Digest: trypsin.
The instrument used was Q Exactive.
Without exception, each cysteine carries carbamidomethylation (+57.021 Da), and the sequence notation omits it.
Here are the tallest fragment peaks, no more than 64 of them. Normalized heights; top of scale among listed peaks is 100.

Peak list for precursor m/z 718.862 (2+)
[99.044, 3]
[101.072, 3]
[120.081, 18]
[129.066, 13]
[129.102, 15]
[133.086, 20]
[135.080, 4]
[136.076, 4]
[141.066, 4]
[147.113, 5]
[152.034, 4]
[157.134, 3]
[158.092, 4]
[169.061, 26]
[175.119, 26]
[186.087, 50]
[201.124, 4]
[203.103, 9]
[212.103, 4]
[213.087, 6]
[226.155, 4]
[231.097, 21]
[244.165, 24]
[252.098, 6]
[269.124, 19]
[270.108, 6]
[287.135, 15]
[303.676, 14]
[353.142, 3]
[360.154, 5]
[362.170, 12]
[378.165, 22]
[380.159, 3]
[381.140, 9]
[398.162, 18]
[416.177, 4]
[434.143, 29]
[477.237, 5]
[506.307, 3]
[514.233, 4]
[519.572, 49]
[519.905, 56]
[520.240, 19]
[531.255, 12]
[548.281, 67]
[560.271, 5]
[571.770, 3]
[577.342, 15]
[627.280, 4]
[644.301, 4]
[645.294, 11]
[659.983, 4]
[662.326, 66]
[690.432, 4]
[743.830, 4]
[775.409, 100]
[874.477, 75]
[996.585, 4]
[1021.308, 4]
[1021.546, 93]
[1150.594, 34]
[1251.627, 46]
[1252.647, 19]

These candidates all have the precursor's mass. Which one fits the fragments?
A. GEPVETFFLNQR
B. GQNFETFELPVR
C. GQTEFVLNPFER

Final answer: C, GQTEFVLNPFER. The b and y ions that match come to 1 for A, 3 for B and 9 for C.

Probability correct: 0.99
Annotated peaks:
m/z 101.072: imm. Q
m/z 120.081: imm. F
m/z 158.092: a2
m/z 169.061: b2-NH3
m/z 175.119: y1
m/z 186.087: b2
m/z 203.103: internal TE-CO
m/z 212.103: internal NP
m/z 213.087: internal TE-H2O
m/z 231.097: internal TE
m/z 269.124: b3-H2O
m/z 270.108: b3-NH3
m/z 287.135: b3
m/z 360.154: internal TEF-H2O
m/z 378.165: internal TEF
m/z 416.177: b4
m/z 477.237: internal TEFV
m/z 531.255: y4-NH3
m/z 548.281: y4
m/z 644.301: b6-H2O
m/z 874.477: y7
m/z 1021.546: y8
m/z 1150.594: y9
m/z 1251.627: y10